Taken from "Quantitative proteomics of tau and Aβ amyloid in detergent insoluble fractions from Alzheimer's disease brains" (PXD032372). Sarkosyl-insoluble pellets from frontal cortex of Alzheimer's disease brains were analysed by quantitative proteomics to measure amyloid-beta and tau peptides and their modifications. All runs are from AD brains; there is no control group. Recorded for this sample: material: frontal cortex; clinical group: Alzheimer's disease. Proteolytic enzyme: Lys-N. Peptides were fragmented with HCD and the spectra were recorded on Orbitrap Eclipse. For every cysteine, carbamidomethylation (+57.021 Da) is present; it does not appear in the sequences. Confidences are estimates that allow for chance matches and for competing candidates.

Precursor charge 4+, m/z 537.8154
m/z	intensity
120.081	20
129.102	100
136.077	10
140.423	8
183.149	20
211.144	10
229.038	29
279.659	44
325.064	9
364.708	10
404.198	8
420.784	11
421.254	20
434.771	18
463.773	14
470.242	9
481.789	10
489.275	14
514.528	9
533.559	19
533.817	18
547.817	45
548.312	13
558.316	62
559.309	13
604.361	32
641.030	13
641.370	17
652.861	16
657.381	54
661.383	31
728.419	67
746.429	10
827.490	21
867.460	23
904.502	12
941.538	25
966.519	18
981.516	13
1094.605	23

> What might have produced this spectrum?
KVLDAVRGSPAINVAVHVFR - firm

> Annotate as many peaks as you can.
421.25 (y3 +VFR), 558.32 (y4 +H), 279.66 (y4^2+), 657.38 (y5 +V), 728.42 (y6 +A), 364.71 (y6^2+), 827.49 (y7 +V), 941.54 (y8 +N), 904.50 (y17^2+), 641.03 (y18^3+ +L), 463.77 (b9^2+), 547.82 (b11^2+ +PA), 604.36 (b12^2+ +I), 661.38 (b13^2+ +N), 746.43 (b15^2+ +VA), 211.14 (b2-NH3), 652.86 (b13-NH3^2+), 533.56 (parent-NH3^4+), 120.08 (imm(F)), 641.37 (y18^3+ isotope)

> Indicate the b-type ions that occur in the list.
b9, b11, b12, b13 and b15.

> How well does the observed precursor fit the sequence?
The error is -0.1 ppm relative to the theoretical m/z of 537.8155.

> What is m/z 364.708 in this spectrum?
The peak at m/z 364.708 is the ion y6^2+, which here means the last 6 residues (AVHVFR), charge 2+.